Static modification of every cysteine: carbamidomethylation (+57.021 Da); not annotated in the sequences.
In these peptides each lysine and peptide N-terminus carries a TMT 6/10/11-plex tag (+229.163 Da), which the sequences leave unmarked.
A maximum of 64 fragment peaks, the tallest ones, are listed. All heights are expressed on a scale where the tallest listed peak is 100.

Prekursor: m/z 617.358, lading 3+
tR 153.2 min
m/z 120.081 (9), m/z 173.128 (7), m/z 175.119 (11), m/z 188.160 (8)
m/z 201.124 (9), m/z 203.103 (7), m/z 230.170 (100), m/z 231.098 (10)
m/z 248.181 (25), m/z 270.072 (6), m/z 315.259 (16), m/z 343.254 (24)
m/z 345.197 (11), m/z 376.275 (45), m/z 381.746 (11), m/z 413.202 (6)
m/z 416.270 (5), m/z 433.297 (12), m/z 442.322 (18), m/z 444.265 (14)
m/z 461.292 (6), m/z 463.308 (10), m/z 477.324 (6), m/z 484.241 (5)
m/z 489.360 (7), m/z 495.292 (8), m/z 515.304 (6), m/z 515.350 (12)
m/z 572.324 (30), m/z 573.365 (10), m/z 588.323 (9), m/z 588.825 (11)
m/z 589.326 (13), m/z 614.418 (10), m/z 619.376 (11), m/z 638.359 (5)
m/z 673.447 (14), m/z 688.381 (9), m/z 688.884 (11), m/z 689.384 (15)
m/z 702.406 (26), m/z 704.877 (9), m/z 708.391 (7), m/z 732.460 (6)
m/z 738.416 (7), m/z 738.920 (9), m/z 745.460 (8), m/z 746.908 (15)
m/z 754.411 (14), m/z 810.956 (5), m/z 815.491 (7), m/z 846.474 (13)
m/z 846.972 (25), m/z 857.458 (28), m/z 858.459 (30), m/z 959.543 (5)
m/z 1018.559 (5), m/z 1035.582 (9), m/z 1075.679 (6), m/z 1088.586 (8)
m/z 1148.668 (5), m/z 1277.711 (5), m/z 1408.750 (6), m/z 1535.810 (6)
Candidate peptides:
1. LVMELSGEMVRK (prob. 0.99)
Modified residues: only the fixed ones
Elemental formula: C75[13C]8H146N18[15N]2O22S2
Monoisotopic mass: 1849.0571 Da
Share of listed intensity explained: 43%
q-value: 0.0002
Species: Homo sapiens
Precursor neutral mass: 1849.052 Da
Residues the ladder does not order: S6-G7, M9-R11
Peak assignments: tag ion = 230.17, y1 = 376.28, b4 = 702.41, b1 = 343.25, b2 = 442.32, a1 = 315.26, y11++ = 754.41, y2-NH3 = 515.35, y4++ = 381.75, b3 = 573.37, y3-NH3 = 614.42, y7 = 1035.58, y10++ = 704.88, b8 = 1088.59, y4-NH3 = 745.46, b5 = 815.49, y10 = 1408.75, b7 = 959.54, y8 = 1148.67, y9 = 1277.71, y7-NH3 = 1018.56

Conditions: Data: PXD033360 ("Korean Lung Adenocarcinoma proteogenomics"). Source species: Homo sapiens. Sample details: material: lung tissue; clinical group: never-smoker lung adenocarcinoma without EGFR or ALK alteration; extract: tryptic peptides, high-pH reversed-phase fraction, global proteome; fraction: 19. Protein cleavage by trypsin. The measurements used Q Exactive as the mass spectrometer and HCD for fragmentation.